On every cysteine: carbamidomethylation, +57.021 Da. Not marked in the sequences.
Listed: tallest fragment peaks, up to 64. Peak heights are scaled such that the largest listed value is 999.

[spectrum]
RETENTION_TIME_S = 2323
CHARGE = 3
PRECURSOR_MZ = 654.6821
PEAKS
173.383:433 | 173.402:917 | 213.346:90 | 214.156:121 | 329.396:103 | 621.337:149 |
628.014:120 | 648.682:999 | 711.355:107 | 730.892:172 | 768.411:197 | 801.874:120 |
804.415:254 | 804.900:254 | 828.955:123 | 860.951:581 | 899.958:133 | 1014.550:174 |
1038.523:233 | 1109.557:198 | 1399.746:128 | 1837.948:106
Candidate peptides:
#1 QILM[+15.9949]YRPLYFFGVGNK (confidence 0.90)
Mods: oxidation on M4 | Molecular formula: C94H140N22O22S | Backbone bonds with an ion: 5 of 15 | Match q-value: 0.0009 | Precursor neutral mass: 1961.024 Da | Peptide ends: one end was not made by the enzyme
Ion assignments: a2+ = 214.156, y6+ = 621.337, prec-H2O+++ = 648.682, y12++ = 730.892, y7+ = 768.411, y13++ = 804.415, y14-CH4SO++ = 828.955, y14++ = 860.951, b15-NH3++ = 899.958, b8-NH3+ = 1014.550

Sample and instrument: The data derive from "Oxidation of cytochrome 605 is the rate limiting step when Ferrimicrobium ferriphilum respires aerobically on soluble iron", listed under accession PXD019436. The sample is from Ferrimicrobium acidiphilum DSM 19497. The protein sample was treated with trypsin for digestion. Precursors were fragmented using HCD; instrument: Orbitrap Fusion.